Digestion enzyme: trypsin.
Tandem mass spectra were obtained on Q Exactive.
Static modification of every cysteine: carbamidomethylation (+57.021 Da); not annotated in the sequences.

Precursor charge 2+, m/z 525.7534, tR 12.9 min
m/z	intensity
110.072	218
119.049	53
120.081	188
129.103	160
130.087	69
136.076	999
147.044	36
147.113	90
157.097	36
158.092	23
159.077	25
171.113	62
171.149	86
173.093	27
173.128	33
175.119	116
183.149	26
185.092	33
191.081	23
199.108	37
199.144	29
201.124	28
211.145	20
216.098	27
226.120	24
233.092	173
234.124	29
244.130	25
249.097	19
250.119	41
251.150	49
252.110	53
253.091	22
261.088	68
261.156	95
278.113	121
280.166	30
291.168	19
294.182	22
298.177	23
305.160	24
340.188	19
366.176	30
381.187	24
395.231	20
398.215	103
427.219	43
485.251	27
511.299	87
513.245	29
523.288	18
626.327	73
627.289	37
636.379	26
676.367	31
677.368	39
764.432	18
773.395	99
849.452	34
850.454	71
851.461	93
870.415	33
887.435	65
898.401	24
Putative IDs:
  YNFDLHNK, 0.99
Calculated monoisotopic mass: 1049.4930 Da | Explained intensity: 63% | Bonds covered: 7 of 7 | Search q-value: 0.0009 | Observed mass: 1049.492 Da
Assigned peaks:
110.072,imm. H
120.081,imm. F
129.103,y1-H2O
130.087,y1-NH3
136.076,imm. Y
147.113,y1
244.130,y2-NH3
250.119,a2
251.150,int. LH
252.110,int. HN
261.088,b2-NH3
261.156,y2
278.113,b2
366.176,int. DLH
381.187,y3-NH3
398.215,y3
511.299,y4
513.245,int. FDLH
626.327,y5
773.395,y6
870.415,y7-NH3
887.435,y7
Likely co-fragmented peptide: TPSQIQTFK [z=2] - b2 199.108, y2 294.182, y3 395.231, y4 523.288, y6 764.432, y7 851.461